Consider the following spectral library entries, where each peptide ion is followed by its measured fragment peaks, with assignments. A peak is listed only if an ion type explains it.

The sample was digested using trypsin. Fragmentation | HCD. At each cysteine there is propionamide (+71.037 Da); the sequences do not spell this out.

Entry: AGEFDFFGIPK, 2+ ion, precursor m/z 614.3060
86.0969 442 = imm. L/I
101.0711 120 = a2
102.0553 385 = imm. E
120.0808 999 = imm. F
129.0657 286 = b2
129.1021 213 = y1-18
130.0867 82 = y1-17
147.1125 159 = y1
159.0763 84 = int GE-28
187.0705 170 = int GE
226.1542 142 = y2-18
230.1135 51 = a3
235.1073 49 = int FD-28
244.1652 942 = y2
258.1080 229 = b3
263.1021 65 = int FD
410.1714 49 = int FDF
414.2684 95 = y4
467.1914 155 = int DFFG
561.3387 122 = y5
708.4042 120 = y6
823.4331 175 = y7
970.5078 126 = y8
Estimated confidence: 99%

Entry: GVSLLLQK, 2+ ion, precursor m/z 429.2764
60.0449 13 = imm. S
72.0814 267 = imm. V
84.0448 10 = imm. Q-17
84.0811 37 = imm. K-17
86.0969 147 = imm. L/I
101.0712 20 = imm. Q
129.1022 999 = a2
130.0863 34 = y1-17
147.1125 64 = y1
157.0971 184 = b2
173.1284 109 = int SL-28
199.1805 26 = int LL-28
201.1227 91 = int SL
226.1187 22 = b3-18
227.1752 31 = int LL
242.1502 32 = int LQ
244.1283 35 = b3
257.1610 55 = y2-18
258.1432 78 = y2-17
275.1714 85 = y2
314.2076 124 = int SLL
339.2008 19 = b4-18
388.2552 87 = y3
427.2927 33 = int SLLL
501.3389 101 = y4
614.4263 17 = y5
701.4566 82 = y6
Estimated confidence: 99%

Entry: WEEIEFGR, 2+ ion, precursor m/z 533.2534
84.0448 109 = imm. E-18
86.0968 999 = imm. L/I
102.0552 65 = imm. E
120.0809 316 = imm. F
159.0913 318 = imm. W
175.1188 258 = y1
232.1404 96 = y2
379.2079 100 = y3
508.2494 94 = y4
621.3367 131 = y5
750.3757 180 = y6
879.4221 82 = y7
880.4218 90 = y7 isotope
Estimated confidence: 99%

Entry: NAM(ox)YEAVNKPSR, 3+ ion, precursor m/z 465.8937
102.0555 145 = imm. E
136.0753 464 = imm. Y
158.0920 680 = a2
175.1186 378 = y1
186.0870 231 = b2
265.1185 147 = int YE-28
293.1132 168 = int YE
359.2028 999 = y3
364.1491 133 = int YEA
386.2271 205 = y7^2
450.7487 135 = y8^2
487.3014 182 = y4
532.2795 300 = y9^2
601.3413 572 = y5
700.4070 254 = y6
771.4467 449 = y7
900.4897 257 = y8
Estimated confidence: 99%

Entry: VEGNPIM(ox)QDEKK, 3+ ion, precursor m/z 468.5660
101.0713 91 = imm. Q
102.0553 209 = imm. E
129.1022 657 = y1-18
130.0863 164 = y1-17
147.1125 326 = y1
172.0713 201 = int GN
183.1488 418 = int PI-28
201.1231 999 = a2
211.1440 132 = int PI
229.1177 452 = b2
269.1255 87 = int GNP
275.2072 219 = y2
358.1781 139 = int PIM(ox)
386.2399 84 = y3-18
400.1814 273 = b4
404.2508 104 = y3
470.7589 110 = y8-64^2
480.2062 119 = b5-17
502.7568 450 = y8^2
519.2727 108 = y4
588.2897 89 = y10^2
601.2679 98 = int PIM(ox)QD
647.3386 124 = y5
730.3763 326 = y6-64
794.3710 515 = y6
907.4521 113 = y7
940.5058 204 = y8-64
1004.5084 297 = y8
Estimated confidence: 99%